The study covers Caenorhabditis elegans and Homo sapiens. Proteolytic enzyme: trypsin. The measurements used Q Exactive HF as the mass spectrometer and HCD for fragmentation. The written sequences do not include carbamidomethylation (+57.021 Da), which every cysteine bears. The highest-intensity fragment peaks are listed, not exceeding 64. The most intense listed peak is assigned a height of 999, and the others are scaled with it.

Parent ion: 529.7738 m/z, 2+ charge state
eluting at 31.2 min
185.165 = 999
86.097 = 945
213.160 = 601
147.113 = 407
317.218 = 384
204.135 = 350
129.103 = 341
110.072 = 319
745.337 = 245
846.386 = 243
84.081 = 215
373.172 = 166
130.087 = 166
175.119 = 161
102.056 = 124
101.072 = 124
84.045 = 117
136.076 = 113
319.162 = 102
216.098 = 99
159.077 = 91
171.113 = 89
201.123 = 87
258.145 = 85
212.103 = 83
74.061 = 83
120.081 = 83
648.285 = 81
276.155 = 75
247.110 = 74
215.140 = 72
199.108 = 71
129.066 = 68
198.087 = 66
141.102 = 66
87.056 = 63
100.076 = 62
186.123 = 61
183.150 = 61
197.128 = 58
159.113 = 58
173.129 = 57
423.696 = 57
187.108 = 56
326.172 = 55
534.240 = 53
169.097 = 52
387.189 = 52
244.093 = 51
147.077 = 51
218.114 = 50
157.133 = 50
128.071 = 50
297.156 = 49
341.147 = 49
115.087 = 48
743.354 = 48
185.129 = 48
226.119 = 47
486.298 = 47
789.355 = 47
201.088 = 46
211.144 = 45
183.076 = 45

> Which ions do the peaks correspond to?
- immonium T, 74.061
- immonium E-H2O, 84.045
- immonium K-NH3, 84.081
- immonium L/I, 86.097
- immonium N, 87.056
- immonium E, 102.056
- y1-H2O, 129.103
- y1-NH3, 130.087
- y1, 147.113
- internal TP-CO, 171.113
- internal VT-CO, 173.129
- a2, 185.165
- internal TP, 199.108
- internal VT, 201.123
- internal PN, 212.103
- b2, 213.160
- internal NE-CO, 216.098
- internal NE, 244.093
- y2-H2O, 258.145
- y2, 276.155
- internal PNE, 341.147
- y6++, 373.172
- y3-H2O, 387.189
- y7++, 423.696
- y4, 534.240
- y5, 648.285
- y6, 745.337
- y7, 846.386

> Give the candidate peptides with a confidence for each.
LVTPNEEEK
Confidence: near certain, 99%
Not ruled out: none

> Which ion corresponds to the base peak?
m/z 185.165 is due to a2, that is, the first 2 residues (LV), charge 1+, minus CO.

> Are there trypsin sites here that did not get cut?
Count: 0.

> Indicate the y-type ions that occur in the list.
y1, y2, y4, y5, y6 and y7.